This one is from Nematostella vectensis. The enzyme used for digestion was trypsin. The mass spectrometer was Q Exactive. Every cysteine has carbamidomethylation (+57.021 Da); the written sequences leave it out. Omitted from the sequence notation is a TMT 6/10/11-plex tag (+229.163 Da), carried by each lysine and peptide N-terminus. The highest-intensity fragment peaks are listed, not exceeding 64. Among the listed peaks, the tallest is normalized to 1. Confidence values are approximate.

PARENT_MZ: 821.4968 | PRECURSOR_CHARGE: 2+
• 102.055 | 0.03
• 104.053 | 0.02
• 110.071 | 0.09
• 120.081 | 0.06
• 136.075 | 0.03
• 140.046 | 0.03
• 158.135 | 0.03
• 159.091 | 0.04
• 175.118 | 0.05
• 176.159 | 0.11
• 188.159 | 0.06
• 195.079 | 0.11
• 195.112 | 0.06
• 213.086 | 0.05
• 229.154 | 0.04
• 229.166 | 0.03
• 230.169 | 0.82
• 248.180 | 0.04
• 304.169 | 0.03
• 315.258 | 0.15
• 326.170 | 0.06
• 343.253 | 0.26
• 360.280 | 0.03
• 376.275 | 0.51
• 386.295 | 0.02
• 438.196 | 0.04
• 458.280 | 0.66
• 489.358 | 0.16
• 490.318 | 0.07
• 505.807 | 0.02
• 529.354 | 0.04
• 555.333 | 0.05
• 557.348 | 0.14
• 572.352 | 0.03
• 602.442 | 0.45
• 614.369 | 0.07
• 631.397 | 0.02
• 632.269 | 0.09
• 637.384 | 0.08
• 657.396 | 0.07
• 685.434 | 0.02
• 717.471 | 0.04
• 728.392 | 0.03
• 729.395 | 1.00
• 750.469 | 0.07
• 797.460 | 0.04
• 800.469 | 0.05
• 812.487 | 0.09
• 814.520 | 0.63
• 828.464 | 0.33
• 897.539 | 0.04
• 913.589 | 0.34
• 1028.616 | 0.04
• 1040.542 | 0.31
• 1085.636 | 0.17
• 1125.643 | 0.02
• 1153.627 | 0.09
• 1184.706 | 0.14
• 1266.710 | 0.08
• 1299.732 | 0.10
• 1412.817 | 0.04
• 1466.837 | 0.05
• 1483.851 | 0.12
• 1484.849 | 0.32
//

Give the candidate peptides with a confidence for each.
LDVGDVPDLLK (0.99)

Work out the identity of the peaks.
| m/z | ion |
|---|---|
| 213.086 | int(PD) |
| 230.169 | whole tag |
| 315.258 | a1 |
| 326.170 | int(PDL) |
| 343.253 | b1 |
| 376.275 | y1 |
| 458.280 | b2 |
| 489.358 | y2 |
| 505.807 | y7-H2O²⁺ |
| 529.354 | a3 |
| 557.348 | b3 |
| 602.442 | y3 |
| 614.369 | b4 |
| 717.471 | y4 |
| 729.395 | b5 |
| 800.469 | a6 |
| 812.487 | precursor-H2O²⁺ |
| 814.520 | y5 |
| 828.464 | b6 |
| 913.589 | y6 |
| 1028.616 | y7 |
| 1040.542 | b8 |
| 1085.636 | y8 |
| 1153.627 | b9 |
| 1184.706 | y9 |
| 1266.710 | b10 |
| 1299.732 | y10 |

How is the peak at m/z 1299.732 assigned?
m/z: 1299.732 | Ion: y10 | Description: the last 10 residues (DVGDVPDLLK), charge 1+

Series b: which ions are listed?
b1, b2, b3, b4, b5, b6, b8, b9 and b10.

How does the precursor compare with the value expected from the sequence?
Error in ppm: +2.2 (calculated m/z 821.4950).